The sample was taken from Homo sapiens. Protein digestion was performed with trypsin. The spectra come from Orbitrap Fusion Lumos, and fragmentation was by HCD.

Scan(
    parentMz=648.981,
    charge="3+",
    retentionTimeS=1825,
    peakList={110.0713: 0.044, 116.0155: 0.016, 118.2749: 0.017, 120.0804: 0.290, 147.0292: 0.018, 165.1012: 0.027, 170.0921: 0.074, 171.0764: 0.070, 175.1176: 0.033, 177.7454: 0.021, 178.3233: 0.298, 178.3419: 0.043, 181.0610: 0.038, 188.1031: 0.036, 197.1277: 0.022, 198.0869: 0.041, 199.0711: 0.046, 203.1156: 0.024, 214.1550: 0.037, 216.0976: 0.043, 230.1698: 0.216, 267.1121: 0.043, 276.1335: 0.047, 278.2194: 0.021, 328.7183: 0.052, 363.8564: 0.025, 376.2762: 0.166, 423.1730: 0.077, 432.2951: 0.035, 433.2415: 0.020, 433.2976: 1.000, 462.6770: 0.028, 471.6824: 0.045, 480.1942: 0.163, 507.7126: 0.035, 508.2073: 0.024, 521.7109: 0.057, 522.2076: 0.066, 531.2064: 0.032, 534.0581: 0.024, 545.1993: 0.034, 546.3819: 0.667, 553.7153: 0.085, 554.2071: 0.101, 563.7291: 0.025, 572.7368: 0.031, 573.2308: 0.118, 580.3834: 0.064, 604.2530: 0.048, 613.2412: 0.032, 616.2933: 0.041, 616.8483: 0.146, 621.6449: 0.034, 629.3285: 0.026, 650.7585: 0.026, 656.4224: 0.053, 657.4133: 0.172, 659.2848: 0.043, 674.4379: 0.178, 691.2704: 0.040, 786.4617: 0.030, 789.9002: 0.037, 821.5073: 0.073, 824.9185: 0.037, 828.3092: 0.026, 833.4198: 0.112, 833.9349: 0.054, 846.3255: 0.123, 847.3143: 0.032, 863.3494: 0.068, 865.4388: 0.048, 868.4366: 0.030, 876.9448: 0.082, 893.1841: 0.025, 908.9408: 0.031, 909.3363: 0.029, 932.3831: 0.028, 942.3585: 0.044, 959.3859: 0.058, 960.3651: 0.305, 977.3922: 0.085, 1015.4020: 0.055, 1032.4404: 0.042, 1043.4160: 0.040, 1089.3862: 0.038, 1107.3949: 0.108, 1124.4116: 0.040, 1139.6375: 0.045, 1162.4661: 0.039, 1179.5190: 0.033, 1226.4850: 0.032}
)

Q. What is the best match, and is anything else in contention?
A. QSSSSRDDNM[Oxidation]FQIGK[TMT6plex]
Posterior probability: 0.99
Lower-ranked matches: -

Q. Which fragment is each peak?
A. immonium F 120.0804; a2 188.1031; b2-H2O 198.0869; b2-NH3 199.0711; b2 216.0976; cleaved tag 230.1698; internal FQ 276.1335; y1 376.2762; b8-H2O 2+ 423.1730; y2 433.2976; b9-H2O 2+ 480.1942; y3 546.3819; b10-H2O 2+ 553.7153; b10-NH3 2+ 554.2071; y4-NH3 657.4133; y4 674.4379; b12-H2O 2+ 691.2704; y5 821.5073; b8-NH3 846.3255; b8 863.3494; y14-CH4SO 2+ 876.9448; y14 2+ 908.9408; b9-H2O 959.3859; b9-NH3 960.3651; b9 977.3922; b10-NH3 1107.3949